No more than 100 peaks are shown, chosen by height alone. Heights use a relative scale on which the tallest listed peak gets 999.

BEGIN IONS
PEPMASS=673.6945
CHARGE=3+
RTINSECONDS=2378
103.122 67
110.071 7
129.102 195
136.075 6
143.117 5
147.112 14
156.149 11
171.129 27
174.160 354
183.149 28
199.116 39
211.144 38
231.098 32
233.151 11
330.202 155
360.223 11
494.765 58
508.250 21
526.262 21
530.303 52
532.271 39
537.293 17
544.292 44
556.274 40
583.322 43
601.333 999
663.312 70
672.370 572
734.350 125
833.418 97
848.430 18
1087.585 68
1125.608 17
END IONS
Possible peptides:
1. LPLVGGHEGAGVVVAMGDNVK: 0.99
Modifications: none
Chemical formula: C88H147N25O27S
Calculated mass: 2018.0619 Da
Precursor error: -0.1 ppm
Intensity explained: 25%
Backbone bonds with an ion: 10 of 20
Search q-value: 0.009
Measured neutral mass: 2018.062 Da
Stretches of unproven order: L1-P2, V4-G11, G17-D18, N19-V20
Fragment ions: immonium H (110.071), y(1)-H2O (129.102), y(1) (147.112), a(2) (183.149), b(2) (211.144), y(3) (360.223), b(11)²⁺ (494.765), y(5) (532.271), b(12)²⁺ (544.292), y(6) (663.312), y(7) (734.350), y(8) (833.418), y(18)²⁺ (848.430), b(12) (1087.585)

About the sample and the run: Digestion of the proteins employed trypsin.